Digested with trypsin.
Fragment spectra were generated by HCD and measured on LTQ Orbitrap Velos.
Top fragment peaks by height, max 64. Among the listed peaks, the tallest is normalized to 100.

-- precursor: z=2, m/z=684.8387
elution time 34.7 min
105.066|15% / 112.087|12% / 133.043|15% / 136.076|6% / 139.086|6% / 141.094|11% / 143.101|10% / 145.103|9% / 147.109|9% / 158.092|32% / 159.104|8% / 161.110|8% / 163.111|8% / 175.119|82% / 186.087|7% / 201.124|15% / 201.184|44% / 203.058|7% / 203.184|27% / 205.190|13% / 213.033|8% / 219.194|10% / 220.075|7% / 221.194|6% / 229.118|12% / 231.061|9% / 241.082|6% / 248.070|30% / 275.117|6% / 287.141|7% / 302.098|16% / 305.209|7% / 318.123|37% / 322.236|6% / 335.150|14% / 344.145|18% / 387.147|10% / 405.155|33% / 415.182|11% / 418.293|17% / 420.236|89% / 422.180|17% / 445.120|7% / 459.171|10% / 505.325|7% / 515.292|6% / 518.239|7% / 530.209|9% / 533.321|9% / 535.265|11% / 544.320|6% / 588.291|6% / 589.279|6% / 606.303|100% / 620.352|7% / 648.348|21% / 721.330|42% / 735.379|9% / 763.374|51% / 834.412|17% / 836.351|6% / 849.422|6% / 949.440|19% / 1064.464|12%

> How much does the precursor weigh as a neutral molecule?
Subtract 1.00728 from the m/z and multiply the result by 2: 1367.663 Da.

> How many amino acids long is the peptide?
It contains 9 residues.

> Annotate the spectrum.
606.303 y5, 420.236 b1, 175.119 y1, 763.374 b4, 721.330 y6, 318.123 y2-NH3, 405.155 y3-NH3, 158.092 y1-NH3, 248.070 SC[Carbamidomethyl] internal, 648.348 b3, 949.440 y8, 344.145 LDD internal, 422.180 y3, 834.412 b5, 302.098 DDA internal, 201.124 LS internal, 133.043 immonium C(cam), 335.150 y2, 229.118 LD internal, 112.087 immonium R-NH3, 415.182 LDDA internal, 535.265 y4, 735.379 a4, 533.321 b2, 231.061 DD internal, 505.325 a2, 305.209 whole tag, 220.075 SC[Carbamidomethyl]-CO internal, 518.239 y4-NH3, 620.352 a3, 836.351 y7, 588.291 y5-H2O, 589.279 y5-NH3

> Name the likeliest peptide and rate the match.
  [iTRAQ8plex]-DLDDALSC[Carbamidomethyl]R, probability 0.99

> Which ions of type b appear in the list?
b1, b2, b3, b4 and b5.

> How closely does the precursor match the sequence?
Error -2.1 ppm vs. calculated m/z 684.8402.

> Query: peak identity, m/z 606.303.
m/z 606.303 = y5; the last 5 residues (ALSCR), charge 1+.

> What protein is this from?
DIS3-like exonuclease 2 (Dis3l2, A0A0G2K6W6, Rattus norvegicus), residues 401 to 409.